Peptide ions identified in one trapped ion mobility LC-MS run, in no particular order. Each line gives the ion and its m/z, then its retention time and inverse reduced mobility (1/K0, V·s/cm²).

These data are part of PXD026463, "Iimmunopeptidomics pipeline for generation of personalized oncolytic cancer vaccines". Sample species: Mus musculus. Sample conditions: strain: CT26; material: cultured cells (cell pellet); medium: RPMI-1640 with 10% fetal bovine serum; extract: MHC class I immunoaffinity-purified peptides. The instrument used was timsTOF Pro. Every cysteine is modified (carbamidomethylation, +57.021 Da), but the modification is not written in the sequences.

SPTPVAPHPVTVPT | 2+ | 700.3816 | 16.9 min | 1.020
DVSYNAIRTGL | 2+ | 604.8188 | 20.2 min | 0.925
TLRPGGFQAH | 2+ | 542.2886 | 10.8 min | 0.900
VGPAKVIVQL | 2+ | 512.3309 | 20.4 min | 0.867
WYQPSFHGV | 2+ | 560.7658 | 20.2 min | 0.891
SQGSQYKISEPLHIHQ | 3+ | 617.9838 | 14.4 min | 0.927
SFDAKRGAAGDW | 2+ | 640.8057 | 13.3 min | 0.964
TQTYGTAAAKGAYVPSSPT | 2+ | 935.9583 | 15.3 min | 1.136
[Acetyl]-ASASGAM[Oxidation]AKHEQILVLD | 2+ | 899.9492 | 20.1 min | 1.236
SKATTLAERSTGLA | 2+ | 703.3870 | 12.2 min | 1.021
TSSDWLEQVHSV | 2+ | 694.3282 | 21.6 min | 0.993
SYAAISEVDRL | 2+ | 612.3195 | 20.2 min | 0.947
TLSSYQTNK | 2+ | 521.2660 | 4.0 min | 0.870
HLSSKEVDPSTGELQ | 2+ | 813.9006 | 12.9 min | 1.065
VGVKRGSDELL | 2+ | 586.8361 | 12.9 min | 0.931
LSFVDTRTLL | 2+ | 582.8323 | 25.4 min | 0.943
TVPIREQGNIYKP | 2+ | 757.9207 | 13.7 min | 1.058
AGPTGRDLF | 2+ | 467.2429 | 16.1 min | 0.816
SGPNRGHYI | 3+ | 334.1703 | 0.8 min | 0.686
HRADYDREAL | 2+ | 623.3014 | 9.3 min | 0.960
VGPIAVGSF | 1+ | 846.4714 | 24.6 min | 1.179
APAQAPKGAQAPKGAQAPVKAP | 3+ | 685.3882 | 11.8 min | 1.041
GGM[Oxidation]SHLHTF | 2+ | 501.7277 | 8.4 min | 0.877
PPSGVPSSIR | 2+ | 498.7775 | 14.3 min | 0.872
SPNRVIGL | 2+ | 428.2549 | 20.1 min | 0.807
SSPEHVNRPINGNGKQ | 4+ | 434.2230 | 3.4 min | 0.806
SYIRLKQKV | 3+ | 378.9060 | 10.1 min | 0.765
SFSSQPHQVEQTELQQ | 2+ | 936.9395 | 14.4 min | 1.151
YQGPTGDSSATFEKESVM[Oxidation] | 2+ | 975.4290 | 15.8 min | 1.162
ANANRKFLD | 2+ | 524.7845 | 8.2 min | 0.880
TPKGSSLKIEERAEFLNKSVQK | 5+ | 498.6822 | 13.8 min | 0.865
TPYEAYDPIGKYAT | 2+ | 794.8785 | 20.5 min | 1.073